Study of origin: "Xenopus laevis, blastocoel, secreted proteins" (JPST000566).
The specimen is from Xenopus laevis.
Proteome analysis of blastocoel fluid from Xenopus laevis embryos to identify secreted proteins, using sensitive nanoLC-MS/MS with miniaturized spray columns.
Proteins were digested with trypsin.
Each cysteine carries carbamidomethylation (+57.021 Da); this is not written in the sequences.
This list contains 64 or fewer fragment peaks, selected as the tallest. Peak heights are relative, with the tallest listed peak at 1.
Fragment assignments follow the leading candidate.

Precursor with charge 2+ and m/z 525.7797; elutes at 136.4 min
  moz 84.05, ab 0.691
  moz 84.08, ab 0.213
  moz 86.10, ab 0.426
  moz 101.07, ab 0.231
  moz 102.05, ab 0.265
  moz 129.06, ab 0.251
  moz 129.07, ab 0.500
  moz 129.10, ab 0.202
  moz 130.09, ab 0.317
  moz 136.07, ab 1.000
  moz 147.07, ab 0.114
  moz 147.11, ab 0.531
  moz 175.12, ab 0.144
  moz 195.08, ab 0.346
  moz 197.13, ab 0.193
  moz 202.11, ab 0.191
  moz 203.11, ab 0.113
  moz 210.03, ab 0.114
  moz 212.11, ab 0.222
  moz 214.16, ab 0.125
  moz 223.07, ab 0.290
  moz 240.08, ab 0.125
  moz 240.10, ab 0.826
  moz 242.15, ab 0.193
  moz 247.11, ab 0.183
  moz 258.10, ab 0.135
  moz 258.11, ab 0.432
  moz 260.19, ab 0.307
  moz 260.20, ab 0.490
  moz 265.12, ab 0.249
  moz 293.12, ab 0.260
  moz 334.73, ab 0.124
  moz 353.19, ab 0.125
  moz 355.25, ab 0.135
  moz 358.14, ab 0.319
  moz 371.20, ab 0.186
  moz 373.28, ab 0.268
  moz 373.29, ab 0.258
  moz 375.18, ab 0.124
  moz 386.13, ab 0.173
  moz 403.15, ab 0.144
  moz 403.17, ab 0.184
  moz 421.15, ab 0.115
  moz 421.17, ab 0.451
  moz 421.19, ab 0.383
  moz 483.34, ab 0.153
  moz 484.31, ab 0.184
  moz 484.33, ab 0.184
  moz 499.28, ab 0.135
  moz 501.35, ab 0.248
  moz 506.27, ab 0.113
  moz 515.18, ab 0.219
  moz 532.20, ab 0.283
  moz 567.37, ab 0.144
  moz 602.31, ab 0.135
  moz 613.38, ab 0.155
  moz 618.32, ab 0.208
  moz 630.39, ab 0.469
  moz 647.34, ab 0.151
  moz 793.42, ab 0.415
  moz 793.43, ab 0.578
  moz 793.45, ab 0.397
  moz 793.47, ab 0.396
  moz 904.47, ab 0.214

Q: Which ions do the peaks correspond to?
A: immonium Y (136.07), b2-H2O+ (240.10), immonium E-H2O (84.05), y1+ (147.11), y2+ (260.20), y5+ (630.39), b3+ (421.17), b2+ (258.11), immonium L/I (86.10), y6+ (793.45), y1-NH3+ (130.09), b4-H2O+ (532.20), y3+ (373.28), a1+ (102.05), int. YE (293.12), int. YE-CO (265.12), y4+ (501.35), immonium Q (101.07), b7+ (904.47), immonium K-NH3 (84.08), y1-H2O+ (129.10), int. QL (242.15), int. EQL (371.20), b3-H2O+ (403.17), y4-NH3+ (484.31), y5-NH3+ (613.38), int. QL-CO (214.16), int. EQL-H2O (353.19)

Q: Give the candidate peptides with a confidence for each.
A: EQYEQLLK
Certainty: almost certain, 99%